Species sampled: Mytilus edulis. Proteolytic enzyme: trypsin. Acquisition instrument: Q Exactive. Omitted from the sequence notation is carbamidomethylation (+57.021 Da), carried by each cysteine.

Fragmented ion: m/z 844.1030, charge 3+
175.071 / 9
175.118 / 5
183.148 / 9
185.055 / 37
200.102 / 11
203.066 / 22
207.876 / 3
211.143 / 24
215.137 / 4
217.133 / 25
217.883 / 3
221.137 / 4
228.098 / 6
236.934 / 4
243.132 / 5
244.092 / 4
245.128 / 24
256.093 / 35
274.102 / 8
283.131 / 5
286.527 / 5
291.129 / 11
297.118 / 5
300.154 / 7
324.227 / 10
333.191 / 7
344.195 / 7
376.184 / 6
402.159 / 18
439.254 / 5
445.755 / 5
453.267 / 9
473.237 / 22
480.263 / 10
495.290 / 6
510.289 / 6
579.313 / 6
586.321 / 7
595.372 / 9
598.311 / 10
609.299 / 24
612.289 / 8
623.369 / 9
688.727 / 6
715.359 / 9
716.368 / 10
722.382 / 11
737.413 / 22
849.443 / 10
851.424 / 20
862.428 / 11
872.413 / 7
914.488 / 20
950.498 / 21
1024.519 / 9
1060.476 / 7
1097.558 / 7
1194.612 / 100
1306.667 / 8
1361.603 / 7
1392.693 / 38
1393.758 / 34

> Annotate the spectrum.
175.071 a2
183.148 internal PL-CO
185.055 b2-H2O
200.102 internal AQ
203.066 b2
211.143 internal PL
215.137 internal LE-CO
217.133 internal PF-CO
243.132 internal LE
245.128 internal PF
256.093 b3-H2O
274.102 b3
300.154 internal LEG
324.227 internal PLL
333.191 y2
344.195 internal PFV
376.184 internal FVE
402.159 b4
453.267 internal PLLE
473.237 internal PFVE
480.263 y3
510.289 internal PLLEG
586.321 internal PFVEI
609.299 y4
612.289 b6
623.369 internal PLLEGL
715.359 internal PFVEIE
722.382 y5
851.424 y6
950.498 y7
1024.519 b10
1097.558 y8
1194.612 y9
1392.693 y11

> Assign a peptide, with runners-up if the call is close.
DSAQPLLEGLNPTPFVEIEFWK 99%

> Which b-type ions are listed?
b2, b3, b4, b6 and b10.